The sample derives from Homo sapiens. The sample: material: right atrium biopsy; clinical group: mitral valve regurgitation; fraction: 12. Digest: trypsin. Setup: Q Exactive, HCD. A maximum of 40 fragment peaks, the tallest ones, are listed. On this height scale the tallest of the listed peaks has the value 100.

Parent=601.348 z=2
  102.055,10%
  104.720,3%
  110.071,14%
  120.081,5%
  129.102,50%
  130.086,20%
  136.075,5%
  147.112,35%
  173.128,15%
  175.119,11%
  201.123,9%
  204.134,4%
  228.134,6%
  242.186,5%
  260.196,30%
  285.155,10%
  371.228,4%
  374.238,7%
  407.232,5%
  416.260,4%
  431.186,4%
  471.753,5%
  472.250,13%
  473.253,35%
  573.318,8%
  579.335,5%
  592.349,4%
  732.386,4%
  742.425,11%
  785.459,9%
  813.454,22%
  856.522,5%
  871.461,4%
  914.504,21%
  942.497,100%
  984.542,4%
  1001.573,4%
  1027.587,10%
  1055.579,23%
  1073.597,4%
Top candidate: TVIRGSQAELK, probability 99%
Modifications: none; Elemental formula: C51H92N16O17; Theoretical neutral mass: 1200.6826 Da; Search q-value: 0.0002; Protein match: E3 ubiquitin-protein ligase RNF181 (RNF181, Q9P0P0); Position in protein: 65-75; Measured neutral mass: 1200.681 Da; Order taken from the database: T1-V2, I3-R4, G5-Q7
Ions assigned: {"147.112": "y1 +K", "260.196": "y2 +L", "732.386": "y7", "1001.573": "y9 +IR", "201.123": "b2 +TV", "742.425": "b7", "813.454": "b8 +A", "407.232": "b8++", "942.497": "b9 +E", "471.753": "b9++", "1055.579": "b10 +L", "129.102": "y1-H2O", "130.086": "y1-NH3", "242.186": "y2-H2O", "371.228": "y3-H2O", "871.461": "y8-NH3", "984.542": "y9-NH3", "173.128": "a2", "785.459": "a8", "914.504": "a9", "1027.587": "a10", "102.055": "imm. E"}